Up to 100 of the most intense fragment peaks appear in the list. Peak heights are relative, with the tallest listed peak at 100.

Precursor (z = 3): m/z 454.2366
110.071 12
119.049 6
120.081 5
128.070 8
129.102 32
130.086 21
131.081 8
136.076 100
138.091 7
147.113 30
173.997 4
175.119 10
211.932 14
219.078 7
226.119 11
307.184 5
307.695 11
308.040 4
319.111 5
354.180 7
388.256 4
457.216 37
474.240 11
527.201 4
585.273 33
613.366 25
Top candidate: RNADQYPQQIK (very strong)
Modified residues: none
Calculated mass: 1359.6895 Da
Mass error: -1.1 ppm
Species: Bacillus subtilis
Precursor neutral mass: 1359.688 Da
Stretches of unproven order: R1-D4, P7-Q8, Q9-I10
Matched peaks: 147.11 (y(1)); 388.26 (y(3)); 613.37 (y(5)); 307.18 (y(5)²⁺); 457.22 (b(4)); 585.27 (b(5)); 129.10 (y(1)-H2O); 130.09 (y(1)-NH3); 226.12 (int(PQ)); 354.18 (int(PQQ)); 136.08 (Imm-Y)

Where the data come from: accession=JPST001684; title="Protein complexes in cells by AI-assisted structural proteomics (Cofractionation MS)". The sample was taken from Bacillus subtilis subsp. subtilis str. 168. Recorded for this sample: strain: 168. Digest: trypsin. The spectra were recorded on Q Exactive.